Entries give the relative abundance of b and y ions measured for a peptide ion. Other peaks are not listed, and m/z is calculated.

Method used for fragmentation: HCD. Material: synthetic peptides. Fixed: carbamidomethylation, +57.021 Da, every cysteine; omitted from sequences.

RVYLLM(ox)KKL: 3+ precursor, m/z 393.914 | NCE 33
132.1019 | 0.08 y1
256.1768 | 0.28 b2
260.1969 | 0.28 y2
268.1673 | 0.01 y4++
324.7093 | 0.02 y5++
388.2918 | 0.14 y3
419.2401 | 1.00 b3
524.8204 | 0.01 b8++
532.3242 | 0.76 b4
535.3272 | 0.17 y4
645.4083 | 0.15 b5
648.4113 | 0.07 y5
792.4437 | 0.03 b6
920.5386 | 0.02 b7

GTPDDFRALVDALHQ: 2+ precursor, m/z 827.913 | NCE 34
147.0764 | 0.20 y1
159.0764 | 0.04 b2
284.1353 | 1.00 y2
397.2194 | 0.07 y3
468.2565 | 0.10 y4
536.7747 | 0.02 b10++
583.2834 | 0.05 y5
585.3250 | 0.12 y10++
594.2882 | 0.02 b11++
629.8068 | 0.04 b12++
642.8384 | 0.04 y11++
682.3519 | 0.02 y6
748.8782 | 0.12 y13++
754.8782 | 0.08 b14++
789.3526 | 0.03 b7
795.4359 | 0.01 y7
860.3897 | 0.02 b8
866.4730 | 0.02 y8
973.4738 | 0.04 b9
1072.5422 | 0.05 b10
1187.5691 | 0.41 b11
1258.6062 | 0.27 b12
1371.6903 | 0.57 b13
1399.6964 | 0.01 y12
1496.7493 | 0.03 y13
1508.7493 | 0.02 b14

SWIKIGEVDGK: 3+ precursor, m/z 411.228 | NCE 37
147.1128 | 0.24 y1
204.1343 | 1.00 y2
274.1186 | 0.44 b2
319.1612 | 0.65 y3
387.2027 | 0.02 b3
418.2296 | 0.31 y4
423.2400 | 0.13 y8++
547.2722 | 0.10 y5
604.2937 | 0.72 y6
717.3777 | 0.77 y7
845.4727 | 0.16 y8
958.5568 | 0.02 y9

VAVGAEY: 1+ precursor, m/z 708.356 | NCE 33
171.1128 | 1.00 b2
182.0812 | 0.23 y1
270.1812 | 0.18 b3
311.1237 | 0.31 y2
327.2027 | 0.37 b4
382.1609 | 0.09 y3
398.2398 | 0.28 b5
439.1823 | 0.14 y4
527.2824 | 0.14 b6
538.2507 | 0.28 y5
609.2878 | 0.04 y6

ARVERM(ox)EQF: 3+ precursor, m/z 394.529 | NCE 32
166.0863 | 0.69 y1
228.1455 | 0.26 b2
306.6824 | 0.67 b5++
327.2139 | 0.10 b3
380.2001 | 0.73 b6++
444.7214 | 1.00 b7++
456.2565 | 0.12 b4
508.7507 | 0.26 b8++

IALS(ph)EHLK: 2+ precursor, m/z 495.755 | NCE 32
147.1128 | 1.00 y1
185.1284 | 0.90 b2
260.1969 | 0.20 y2
397.2558 | 0.22 y3
403.6940 | 0.05 y6++
439.2126 | 0.21 y7++
526.2984 | 0.16 y4
693.2968 | 0.27 y5
731.3124 | 0.12 b6
806.3808 | 0.13 y6
877.4179 | 0.52 y7

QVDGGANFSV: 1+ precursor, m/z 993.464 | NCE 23
228.1343 | 0.04 b2
343.1612 | 0.04 b3
352.1867 | 0.06 y3
400.1827 | 0.04 b4
457.2041 | 0.10 b5
466.2296 | 0.17 y4
528.2413 | 0.42 b6
537.2667 | 0.08 y5
594.2882 | 0.08 y6
642.2842 | 0.46 b7
651.3097 | 0.25 y7
766.3366 | 0.52 y8
789.3526 | 1.00 b8
876.3846 | 0.58 b9

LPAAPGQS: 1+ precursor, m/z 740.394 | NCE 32
211.1441 | 0.07 b2
234.1084 | 0.09 y2
282.1812 | 0.16 b3
291.1299 | 0.07 y3
353.2183 | 0.17 b4
388.1827 | 1.00 y4
450.2711 | 0.02 b5
459.2198 | 0.18 y5
507.2926 | 0.02 b6
627.3097 | 0.09 y7
635.3511 | 0.04 b7

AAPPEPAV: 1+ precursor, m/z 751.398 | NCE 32
189.1234 | 0.02 y2
240.1343 | 0.01 b3
286.1761 | 0.16 y3
466.2296 | 0.03 b5
512.2715 | 0.05 y5
609.3243 | 1.00 y6

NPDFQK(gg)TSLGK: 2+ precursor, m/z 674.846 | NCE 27
147.1128 | 0.08 y1
204.1343 | 0.23 y2
212.1030 | 0.15 b2
327.1299 | 0.06 b3
404.2504 | 0.08 y4
505.2980 | 0.20 y5
511.7851 | 0.07 y8++
569.2986 | 0.13 y9++
617.8250 | 1.00 y10++
747.4359 | 0.12 y6
875.4945 | 0.27 y7
1022.5629 | 0.22 y8
1137.5898 | 0.11 y9

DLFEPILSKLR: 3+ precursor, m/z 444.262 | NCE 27
175.1190 | 0.02 y1
229.1183 | 0.13 b2
288.2030 | 0.02 y2
308.7107 | 0.02 y5++
365.2527 | 0.02 y6++
413.7791 | 1.00 y7++
416.2980 | 0.02 y3
478.3004 | 0.05 y8++
503.3300 | 0.12 y4
551.8346 | 0.22 y9++
616.4141 | 0.19 y5
729.4981 | 0.04 y6
826.5509 | 0.25 y7

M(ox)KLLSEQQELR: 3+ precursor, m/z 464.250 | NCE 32
175.1190 | 0.58 y1
195.1145 | 0.02 b3++
273.1557 | 0.02 y4++
276.1376 | 0.18 b2
288.2030 | 0.67 y2
295.1725 | 0.02 b5++
337.1850 | 0.04 y5++
359.6938 | 0.06 b6++
389.2217 | 0.31 b3
417.2456 | 0.60 y3
423.7231 | 0.02 b7++
501.7644 | 0.02 y8++
502.3058 | 0.19 b4
545.3042 | 1.00 y4
552.2737 | 0.18 b9++
589.3378 | 0.13 b5
673.3628 | 0.37 y5
718.3804 | 0.12 b6
802.4053 | 0.06 y6
846.4390 | 0.03 b7
889.4374 | 0.05 y7